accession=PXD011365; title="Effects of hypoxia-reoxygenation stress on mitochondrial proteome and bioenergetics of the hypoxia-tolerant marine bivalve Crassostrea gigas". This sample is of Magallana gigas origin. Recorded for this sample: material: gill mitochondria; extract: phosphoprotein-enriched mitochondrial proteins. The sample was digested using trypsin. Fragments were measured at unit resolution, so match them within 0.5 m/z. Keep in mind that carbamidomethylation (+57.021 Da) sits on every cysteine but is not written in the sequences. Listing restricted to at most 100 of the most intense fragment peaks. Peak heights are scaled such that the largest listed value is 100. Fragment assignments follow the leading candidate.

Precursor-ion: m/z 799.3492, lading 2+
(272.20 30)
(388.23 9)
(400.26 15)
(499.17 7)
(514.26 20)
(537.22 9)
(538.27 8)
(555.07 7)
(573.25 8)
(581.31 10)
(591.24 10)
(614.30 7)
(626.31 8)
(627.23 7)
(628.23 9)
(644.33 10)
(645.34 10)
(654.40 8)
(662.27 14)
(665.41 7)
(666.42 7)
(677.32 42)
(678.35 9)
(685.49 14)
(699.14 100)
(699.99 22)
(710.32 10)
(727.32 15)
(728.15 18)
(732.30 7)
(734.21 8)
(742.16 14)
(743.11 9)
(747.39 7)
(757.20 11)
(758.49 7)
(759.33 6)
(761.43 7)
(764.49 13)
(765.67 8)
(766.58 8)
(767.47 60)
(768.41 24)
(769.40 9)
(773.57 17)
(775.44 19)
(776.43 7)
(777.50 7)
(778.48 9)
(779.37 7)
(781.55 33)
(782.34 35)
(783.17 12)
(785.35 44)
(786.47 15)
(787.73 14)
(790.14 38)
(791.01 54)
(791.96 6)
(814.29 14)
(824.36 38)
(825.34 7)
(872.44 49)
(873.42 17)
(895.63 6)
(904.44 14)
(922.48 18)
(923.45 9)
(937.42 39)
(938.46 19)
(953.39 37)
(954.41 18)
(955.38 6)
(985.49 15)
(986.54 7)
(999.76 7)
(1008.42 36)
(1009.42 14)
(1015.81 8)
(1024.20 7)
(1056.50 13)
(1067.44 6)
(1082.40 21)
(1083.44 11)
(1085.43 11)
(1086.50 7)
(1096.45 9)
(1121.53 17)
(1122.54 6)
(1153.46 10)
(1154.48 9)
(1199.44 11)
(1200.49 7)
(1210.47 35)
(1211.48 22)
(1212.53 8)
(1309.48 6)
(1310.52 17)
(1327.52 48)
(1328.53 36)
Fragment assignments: 581.31 y_5 | 710.32 y_6 | 767.47 y_7 | 953.39 y_8 | 1082.40 y_9 | 1153.46 y_10 | 1210.47 y_11 | 699.14 y_12²⁺ | 388.23 b_3 | 645.34 b_6 | 499.17 b_5-NH3 | 628.23 b_6-NH3 | 814.29 b_7-NH3 | 790.14 p-H2O²⁺ | 768.41 y_7 13C | 954.41 y_8 13C | 1083.44 y_9 13C | 1154.48 y_10 13C | 1211.48 y_11 13C
Suggested sequence: NSWGAEWGEDGYVK
Posterior probability: 0.99
Modifications: none
Elemental formula: C72H96N18O24
Cleavages seen: 8 of 13
Measured neutral mass: 1596.684 Da